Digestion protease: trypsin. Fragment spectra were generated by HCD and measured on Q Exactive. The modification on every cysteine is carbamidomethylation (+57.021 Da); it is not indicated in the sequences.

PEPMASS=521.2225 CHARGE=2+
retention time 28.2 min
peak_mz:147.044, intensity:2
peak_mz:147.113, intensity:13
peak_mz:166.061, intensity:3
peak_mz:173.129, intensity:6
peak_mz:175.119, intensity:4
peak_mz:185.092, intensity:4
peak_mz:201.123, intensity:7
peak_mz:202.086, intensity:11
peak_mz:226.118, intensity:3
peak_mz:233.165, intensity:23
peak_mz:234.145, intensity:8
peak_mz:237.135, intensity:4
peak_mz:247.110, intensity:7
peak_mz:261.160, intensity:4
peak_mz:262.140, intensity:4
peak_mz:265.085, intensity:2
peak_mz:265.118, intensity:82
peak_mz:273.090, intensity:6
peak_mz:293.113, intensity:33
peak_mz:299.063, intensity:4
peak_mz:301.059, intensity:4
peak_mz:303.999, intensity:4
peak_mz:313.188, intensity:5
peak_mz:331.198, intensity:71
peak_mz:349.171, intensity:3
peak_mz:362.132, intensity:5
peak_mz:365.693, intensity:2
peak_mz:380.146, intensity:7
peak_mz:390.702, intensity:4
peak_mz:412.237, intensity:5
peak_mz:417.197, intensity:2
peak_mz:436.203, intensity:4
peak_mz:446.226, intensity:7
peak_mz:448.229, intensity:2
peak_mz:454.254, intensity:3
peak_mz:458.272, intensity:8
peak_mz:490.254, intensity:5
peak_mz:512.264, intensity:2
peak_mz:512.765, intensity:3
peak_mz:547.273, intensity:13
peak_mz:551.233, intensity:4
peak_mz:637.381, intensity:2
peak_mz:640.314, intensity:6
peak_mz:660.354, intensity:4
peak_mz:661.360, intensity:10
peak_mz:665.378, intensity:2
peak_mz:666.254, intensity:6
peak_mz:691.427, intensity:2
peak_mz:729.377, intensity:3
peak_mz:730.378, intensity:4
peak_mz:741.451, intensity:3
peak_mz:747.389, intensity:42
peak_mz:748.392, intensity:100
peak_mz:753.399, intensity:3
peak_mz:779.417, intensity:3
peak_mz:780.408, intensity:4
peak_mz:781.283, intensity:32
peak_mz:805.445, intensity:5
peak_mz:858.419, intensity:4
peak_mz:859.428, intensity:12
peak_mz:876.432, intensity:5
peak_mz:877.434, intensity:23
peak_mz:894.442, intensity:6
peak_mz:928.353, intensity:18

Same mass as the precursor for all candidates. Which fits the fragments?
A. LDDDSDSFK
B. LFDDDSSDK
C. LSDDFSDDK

LFDDDSSDK, choice B. b and y ions matched in the spectrum: 2 for A, 9 for B and 4 for C.

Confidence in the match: 99%
Fragment assignments: 147.113 -> y1; 233.165 -> a2; 261.160 -> b2; 262.140 -> y2; 349.171 -> y3; 436.203 -> y4; 551.233 -> y5; 666.254 -> y6; 781.283 -> y7; 928.353 -> y8
Another precursor seems to contribute: YESLTDPSK, 2+, precursor 520.25. Ions: 234.145 -> y2; 293.113 -> b2; 331.198 -> y3; 380.146 -> b3; 446.226 -> y4; 547.273 -> y5; 660.354 -> y6; 747.389 -> y7; 876.432 -> y8